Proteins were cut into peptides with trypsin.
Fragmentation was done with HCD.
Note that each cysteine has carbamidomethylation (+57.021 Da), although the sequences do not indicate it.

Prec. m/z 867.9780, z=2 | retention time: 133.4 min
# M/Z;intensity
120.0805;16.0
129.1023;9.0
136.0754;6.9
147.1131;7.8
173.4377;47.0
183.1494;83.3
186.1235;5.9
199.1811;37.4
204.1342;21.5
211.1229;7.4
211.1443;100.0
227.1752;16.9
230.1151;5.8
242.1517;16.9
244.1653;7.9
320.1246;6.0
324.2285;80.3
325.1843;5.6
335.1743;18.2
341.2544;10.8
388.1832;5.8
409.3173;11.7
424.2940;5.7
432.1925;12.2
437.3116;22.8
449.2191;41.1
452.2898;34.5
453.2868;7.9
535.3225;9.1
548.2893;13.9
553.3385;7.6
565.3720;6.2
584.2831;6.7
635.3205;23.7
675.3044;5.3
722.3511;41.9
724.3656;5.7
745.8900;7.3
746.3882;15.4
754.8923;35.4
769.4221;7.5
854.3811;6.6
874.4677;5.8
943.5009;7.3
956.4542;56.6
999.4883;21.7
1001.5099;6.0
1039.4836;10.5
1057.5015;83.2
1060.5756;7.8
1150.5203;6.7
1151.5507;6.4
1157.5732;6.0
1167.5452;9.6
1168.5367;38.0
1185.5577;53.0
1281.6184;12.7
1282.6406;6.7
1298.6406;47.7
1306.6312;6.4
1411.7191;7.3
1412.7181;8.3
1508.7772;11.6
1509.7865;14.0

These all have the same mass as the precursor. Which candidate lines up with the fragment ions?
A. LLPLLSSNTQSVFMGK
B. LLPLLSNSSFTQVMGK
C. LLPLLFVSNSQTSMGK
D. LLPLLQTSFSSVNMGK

It is D, LLPLLQTSFSSVNMGK.

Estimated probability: 99%
Fragment annotation: 120.0805 is imm. F | 129.1023 is y1-H2O | 147.1131 is y1 | 183.1494 is internal LP-CO | 186.1235 is y2-H2O | 199.1811 is a2 | 204.1342 is y2 | 211.1443 is internal LP | 227.1752 is b2 | 230.1151 is internal QT | 242.1517 is internal LQ | 324.2285 is b3 | 335.1743 is y3 | 388.1832 is internal SSVN | 409.3173 is a4 | 432.1925 is y4-NH3 | 437.3116 is b4 | 449.2191 is y4 | 452.2898 is internal PLLQ | 548.2893 is y5 | 553.3385 is internal PLLQT | 584.2831 is y11-H2O 2+ | 635.3205 is y6 | 722.3511 is y7 | 745.8900 is y14-H2O 2+ | 746.3882 is y14-NH3 2+ | 754.8923 is y14 2+ | 956.4542 is y9 | 1039.4836 is y10-H2O | 1057.5015 is y10 | 1167.5452 is y11-H2O | 1168.5367 is y11-NH3 | 1185.5577 is y11 | 1281.6184 is y12-NH3 | 1298.6406 is y12 | 1411.7191 is y13 | 1412.7181 is y13 13C | 1508.7772 is y14 | 1509.7865 is y14 13C